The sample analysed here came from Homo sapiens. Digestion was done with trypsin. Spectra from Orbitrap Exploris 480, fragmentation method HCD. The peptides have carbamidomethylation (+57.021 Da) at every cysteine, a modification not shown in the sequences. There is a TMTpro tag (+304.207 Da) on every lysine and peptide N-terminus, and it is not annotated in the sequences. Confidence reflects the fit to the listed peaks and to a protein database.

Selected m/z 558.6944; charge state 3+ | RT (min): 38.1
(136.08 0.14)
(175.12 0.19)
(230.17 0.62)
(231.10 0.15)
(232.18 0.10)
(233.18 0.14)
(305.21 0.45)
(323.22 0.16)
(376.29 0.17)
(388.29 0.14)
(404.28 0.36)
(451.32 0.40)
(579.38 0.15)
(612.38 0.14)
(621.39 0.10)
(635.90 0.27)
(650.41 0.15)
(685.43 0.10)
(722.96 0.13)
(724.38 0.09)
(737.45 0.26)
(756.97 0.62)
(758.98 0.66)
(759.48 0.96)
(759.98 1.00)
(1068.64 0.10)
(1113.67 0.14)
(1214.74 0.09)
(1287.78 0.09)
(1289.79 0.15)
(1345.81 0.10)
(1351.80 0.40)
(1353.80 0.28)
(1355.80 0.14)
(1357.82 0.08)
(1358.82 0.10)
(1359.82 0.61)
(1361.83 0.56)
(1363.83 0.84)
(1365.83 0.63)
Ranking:
#1 VTKSAQK (confidence 0.99)
Mods: only the fixed ones; Chemical formula: C56[13C]21H135N13[15N]6O20; Mass error: -2.6 ppm; Share of listed intensity explained: 20%; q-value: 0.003; Order taken from the database: T2-K3
Identified fragments: 305.21: intact tag | 376.29: a(1) | 404.28: b(1) | 451.32: y(1) | 579.38: y(2) | 612.38: b(6)²⁺ | 635.90: y(6)²⁺ | 650.41: y(3) | 737.45: y(4)